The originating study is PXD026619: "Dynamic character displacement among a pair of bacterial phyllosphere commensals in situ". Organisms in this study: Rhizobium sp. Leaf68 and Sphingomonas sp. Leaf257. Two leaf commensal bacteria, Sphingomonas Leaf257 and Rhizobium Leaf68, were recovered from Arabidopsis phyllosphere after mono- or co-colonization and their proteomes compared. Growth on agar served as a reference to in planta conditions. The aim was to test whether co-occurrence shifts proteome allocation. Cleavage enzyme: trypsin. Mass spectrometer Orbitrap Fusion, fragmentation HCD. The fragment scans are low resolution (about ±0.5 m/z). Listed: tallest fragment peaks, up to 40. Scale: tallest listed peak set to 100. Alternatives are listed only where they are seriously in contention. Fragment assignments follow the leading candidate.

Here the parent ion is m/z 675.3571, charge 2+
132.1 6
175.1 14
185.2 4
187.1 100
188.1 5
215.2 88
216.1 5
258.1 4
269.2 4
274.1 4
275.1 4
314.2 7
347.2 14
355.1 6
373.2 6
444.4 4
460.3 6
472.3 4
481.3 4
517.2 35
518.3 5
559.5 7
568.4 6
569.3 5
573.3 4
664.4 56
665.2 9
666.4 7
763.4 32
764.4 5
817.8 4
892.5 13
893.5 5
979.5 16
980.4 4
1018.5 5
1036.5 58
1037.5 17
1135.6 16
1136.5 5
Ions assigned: 175.1 = y1 | 347.2 = y3 | 460.3 = y4 | 517.2 = y5 | 664.4 = y6 | 763.4 = y7 | 892.5 = y8 | 979.5 = y9 | 1036.5 = y10 | 1135.6 = y11 | 568.4 = y11^2 | 215.2 = b2 | 314.2 = b3 | 373.2 = y7-H2O^2 | 481.3 = y9-H2O^2 | 1018.5 = y10-H2O | 187.1 = a2 | 518.3 = y5+i | 665.2 = y6+i | 764.4 = y7+i | 893.5 = y8+i | 980.4 = y9+i | 1037.5 = y10+i | 1136.5 = y11+i
Peptide call: TLVGSEVFGLGDR (confidence 99%)
Mods: none; Formula: C59H96N16O20; Monoisotopic mass: 1348.6987 Da; Error: +0.7 ppm; Backbone bonds with an ion: 10 of 12; Protein: TonB-dependent receptor (N4G62_12820, A0ABU5LSJ4); Location: 931-943